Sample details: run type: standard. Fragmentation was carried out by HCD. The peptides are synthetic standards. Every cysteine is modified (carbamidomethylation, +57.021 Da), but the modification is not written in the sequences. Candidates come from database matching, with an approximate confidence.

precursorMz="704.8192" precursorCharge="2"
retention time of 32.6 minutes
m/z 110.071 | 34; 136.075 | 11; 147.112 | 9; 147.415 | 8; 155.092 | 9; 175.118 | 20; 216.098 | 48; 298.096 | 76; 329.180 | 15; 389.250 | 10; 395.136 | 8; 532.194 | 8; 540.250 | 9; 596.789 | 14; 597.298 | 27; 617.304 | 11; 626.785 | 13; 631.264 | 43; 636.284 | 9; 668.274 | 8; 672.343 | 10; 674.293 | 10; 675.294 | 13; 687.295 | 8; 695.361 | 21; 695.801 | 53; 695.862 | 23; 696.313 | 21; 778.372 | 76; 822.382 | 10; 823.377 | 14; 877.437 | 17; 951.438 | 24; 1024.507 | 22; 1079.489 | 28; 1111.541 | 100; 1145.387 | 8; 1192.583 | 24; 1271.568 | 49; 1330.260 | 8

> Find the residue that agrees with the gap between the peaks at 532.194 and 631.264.
Measured gap 99.070 versus residue mass 99.068: a match to valine (V).

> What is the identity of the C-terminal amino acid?
Arginine, symbol R.

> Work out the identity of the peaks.
Imm-H 110.071; y1 175.118; b2 298.096; internal CSF 395.136; b4 532.194; b5 631.264; y10^2+ 636.284; y6 778.372; y7 877.437; y8 1024.507; y9 1111.541; y10 1271.568

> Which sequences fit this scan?
HCSFVPETFER [confident, 99%]